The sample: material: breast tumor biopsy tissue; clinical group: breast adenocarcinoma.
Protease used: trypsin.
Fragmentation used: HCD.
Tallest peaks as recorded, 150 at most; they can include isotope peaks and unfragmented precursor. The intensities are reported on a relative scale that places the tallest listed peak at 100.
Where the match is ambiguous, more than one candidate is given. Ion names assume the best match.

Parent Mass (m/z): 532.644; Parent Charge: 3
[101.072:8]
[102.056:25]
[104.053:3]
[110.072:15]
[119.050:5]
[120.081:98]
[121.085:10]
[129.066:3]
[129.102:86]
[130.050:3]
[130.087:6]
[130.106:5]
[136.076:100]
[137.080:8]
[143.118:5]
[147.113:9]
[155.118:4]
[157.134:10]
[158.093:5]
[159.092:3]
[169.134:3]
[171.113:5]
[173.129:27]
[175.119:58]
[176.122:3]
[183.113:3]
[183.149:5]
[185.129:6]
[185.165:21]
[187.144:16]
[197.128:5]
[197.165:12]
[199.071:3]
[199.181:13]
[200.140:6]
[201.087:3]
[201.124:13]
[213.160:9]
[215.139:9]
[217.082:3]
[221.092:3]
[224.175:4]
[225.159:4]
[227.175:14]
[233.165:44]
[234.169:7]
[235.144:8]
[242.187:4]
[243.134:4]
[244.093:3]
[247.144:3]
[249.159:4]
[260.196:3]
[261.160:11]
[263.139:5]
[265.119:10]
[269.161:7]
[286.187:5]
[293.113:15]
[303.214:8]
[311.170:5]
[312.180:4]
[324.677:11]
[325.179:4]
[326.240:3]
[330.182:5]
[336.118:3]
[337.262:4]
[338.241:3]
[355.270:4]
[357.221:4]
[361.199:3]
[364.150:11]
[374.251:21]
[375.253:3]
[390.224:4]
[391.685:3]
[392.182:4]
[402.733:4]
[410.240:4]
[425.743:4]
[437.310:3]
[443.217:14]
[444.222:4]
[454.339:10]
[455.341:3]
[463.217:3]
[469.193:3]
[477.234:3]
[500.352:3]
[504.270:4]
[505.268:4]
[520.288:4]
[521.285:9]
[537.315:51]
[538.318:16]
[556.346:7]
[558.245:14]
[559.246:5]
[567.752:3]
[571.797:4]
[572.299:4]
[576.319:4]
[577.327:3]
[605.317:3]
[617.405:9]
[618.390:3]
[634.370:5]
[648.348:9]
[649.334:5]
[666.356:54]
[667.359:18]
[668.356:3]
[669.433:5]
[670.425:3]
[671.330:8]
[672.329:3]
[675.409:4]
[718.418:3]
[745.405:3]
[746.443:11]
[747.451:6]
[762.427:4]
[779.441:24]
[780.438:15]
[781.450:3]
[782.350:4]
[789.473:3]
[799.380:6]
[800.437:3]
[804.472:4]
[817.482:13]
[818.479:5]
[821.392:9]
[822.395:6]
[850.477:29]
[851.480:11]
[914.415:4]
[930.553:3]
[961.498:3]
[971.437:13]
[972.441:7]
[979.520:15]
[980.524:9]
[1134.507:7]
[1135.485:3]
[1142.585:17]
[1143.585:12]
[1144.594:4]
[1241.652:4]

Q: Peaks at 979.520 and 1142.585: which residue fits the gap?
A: Delta = 163.065; match: tyrosine (Y) (residue mass 163.063).

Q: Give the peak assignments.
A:
175.119: y1+ +R
303.214: y2+ +K
374.251: y3+ +A
537.315: y4+ +Y
269.161: y4++
666.356: y5+ +E
779.441: y6+ +L
390.224: y6++
850.477: y7+ +A
425.743: y7++
979.520: y8+ +E
1142.585: y9+ +Y
571.797: y9++
1241.652: y10+ +V
242.187: b2+ +KL
355.270: b3+ +L
454.339: b4+ +V
617.405: b5+ +Y
746.443: b6+ +E
817.482: b7+ +A
158.093: y1-NH3+
286.187: y2-NH3+
357.221: y3-NH3+
520.288: y4-NH3+
648.348: y5-H2O+
649.334: y5-NH3+
324.677: y5-H2O++
224.175: b2-H2O+
225.159: b2-NH3+
337.262: b3-H2O+
338.241: b3-NH3+
169.134: b3-H2O++
437.310: b4-NH3+
157.134: internal AL-CO
185.129: internal AL
185.165: internal LV-CO
199.181: internal LL-CO
200.140: internal AK
201.087: internal EA
213.160: internal LV
215.139: internal LE-CO
227.175: internal LL
235.144: internal VY-CO
243.134: internal LE
263.139: internal VY
265.119: internal YE-CO
293.113: internal YE
364.150: internal YEA
392.182: internal VYE
443.217: internal EALE
463.217: internal VYEA
477.234: internal YEAL
505.268: internal LVYE
102.056: Imm-E
136.076: Imm-Y
137.080: Imm-Y isotope
176.122: y1+ isotope
325.179: y5-H2O++ isotope
375.253: y3+ isotope
444.222: internal EALE isotope
455.341: b4+ isotope
538.318: y4+ isotope
572.299: y9++ isotope
667.359: y5+ isotope
668.356: y5+ 2nd isotope
747.451: b6+ isotope
780.438: y6+ isotope
818.479: b7+ isotope
851.480: y7+ isotope
980.524: y8+ isotope
1143.585: y9+ isotope
1144.594: y9+ 2nd isotope

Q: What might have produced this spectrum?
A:
1. KLLVYEALEYAKR, 99%

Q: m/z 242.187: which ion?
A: You are looking at b2+ at m/z 242.187, which corresponds to the first 2 residues (KL), charge 1+.